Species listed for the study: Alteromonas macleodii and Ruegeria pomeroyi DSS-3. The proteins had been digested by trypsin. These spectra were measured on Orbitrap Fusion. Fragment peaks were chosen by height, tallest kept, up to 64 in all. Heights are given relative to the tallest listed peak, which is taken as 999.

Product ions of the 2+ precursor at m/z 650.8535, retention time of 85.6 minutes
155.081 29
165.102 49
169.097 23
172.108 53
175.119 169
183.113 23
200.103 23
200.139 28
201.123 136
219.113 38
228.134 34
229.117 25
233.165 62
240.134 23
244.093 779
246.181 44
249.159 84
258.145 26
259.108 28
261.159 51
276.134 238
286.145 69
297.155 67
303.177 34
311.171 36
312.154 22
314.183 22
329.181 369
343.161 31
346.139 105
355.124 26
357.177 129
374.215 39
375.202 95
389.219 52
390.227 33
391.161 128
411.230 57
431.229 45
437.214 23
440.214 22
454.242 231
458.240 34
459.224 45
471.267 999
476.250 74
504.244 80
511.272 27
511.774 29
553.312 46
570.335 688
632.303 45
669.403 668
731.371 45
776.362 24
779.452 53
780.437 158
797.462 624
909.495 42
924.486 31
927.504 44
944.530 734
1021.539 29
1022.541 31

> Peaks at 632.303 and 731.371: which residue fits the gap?
They sit 99.068 apart, and that matches valine (V) (residue mass 99.068).

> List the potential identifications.
1. AGDIFQVVPAQR - very strong

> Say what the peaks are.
{"y4": 471.267, "b3": 244.093, "y8": 944.530, "y5": 570.335, "y6": 669.403, "y7": 797.462, "a4": 329.181, "FQ internal": 276.134, "y4-NH3": 454.242, "y1": 175.119, "y7-NH3": 780.437, "DI-CO internal": 201.123, "b4": 357.177, "FQV internal": 375.202, "b5": 504.244, "a5": 476.250, "PAQ internal": 297.155, "IF-CO internal": 233.165, "AQ-CO internal": 172.108, "IFQ internal": 389.219, "IF internal": 261.159, "y5-NH3": 553.312, "b6": 632.303, "b7": 731.371, "y3": 374.215, "y2": 303.177, "QV internal": 228.134, "QV-CO internal": 200.139, "DI internal": 229.117, "PA internal": 169.097, "AQ internal": 200.103}

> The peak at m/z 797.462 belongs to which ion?
The annotation at m/z 797.462 is y7, which stands for the last 7 residues (QVVPAQR), charge 1+.

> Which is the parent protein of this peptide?
Anthranilate synthase component 1 (trpE, Q5LRI2, Ruegeria pomeroyi), residues 246 to 257.

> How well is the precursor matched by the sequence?
The theoretical value, m/z 650.8540, yields a relative error of -0.8 ppm.

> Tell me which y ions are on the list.
y1, y2, y3, y4, y5, y6, y7 and y8.